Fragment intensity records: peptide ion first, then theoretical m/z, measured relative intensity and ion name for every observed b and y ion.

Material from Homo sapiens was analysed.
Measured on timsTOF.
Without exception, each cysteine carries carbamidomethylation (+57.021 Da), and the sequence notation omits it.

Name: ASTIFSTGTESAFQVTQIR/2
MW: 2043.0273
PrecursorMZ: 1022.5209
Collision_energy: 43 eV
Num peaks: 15
288.20 592 y2+
373.21 999 b4+
416.26 915 y3+
517.31 338 y4+
520.28 430 b5+
607.31 845 b6+
616.38 692 y5+
708.36 407 b7+
744.44 515 y6+
765.38 238 b8+
866.43 500 b9+
962.54 392 y8+
1049.57 538 y9+
1279.66 300 y11+
1336.69 177 y12+

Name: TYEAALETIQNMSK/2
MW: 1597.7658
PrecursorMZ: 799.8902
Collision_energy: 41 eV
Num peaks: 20
234.14 291 y2+
265.12 470 b2+
365.19 99 y3+
394.16 498 b3+
465.20 416 b4+
479.23 684 y4+
536.24 185 b5+
607.29 365 y5+
649.32 377 b6+
720.37 404 y6+
778.36 97 b7+
821.42 439 y7+
879.41 200 b8+
950.46 999 y8+
1063.55 569 y9+
1120.55 109 b10+
1134.58 399 y10+
1205.62 241 y11+
1334.66 105 y12+
1365.64 64 b12+

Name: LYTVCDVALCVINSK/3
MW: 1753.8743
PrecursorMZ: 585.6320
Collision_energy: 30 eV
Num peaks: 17
234.14 739 y2+
348.19 571 y3+
378.20 487 b3+
461.27 789 y4+
477.27 453 b4+
502.28 798 y9++
560.34 999 y5+
637.30 621 b5+
720.37 596 y6+
752.33 453 b6+
833.45 243 y7+
851.40 621 b7+
904.49 378 y8+
922.43 428 b8+
1118.59 420 y10+
1195.55 504 b10+
1278.62 386 y11+

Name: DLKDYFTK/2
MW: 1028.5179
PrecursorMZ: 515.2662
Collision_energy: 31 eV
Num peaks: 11
248.16 163 y2+
357.21 38 b3+
395.23 49 y3+
472.24 231 b4+
558.29 369 y4+
635.30 177 b5+
673.32 895 y5+
782.37 252 b6+
801.41 999 y6+
883.42 72 b7+
914.50 45 y7+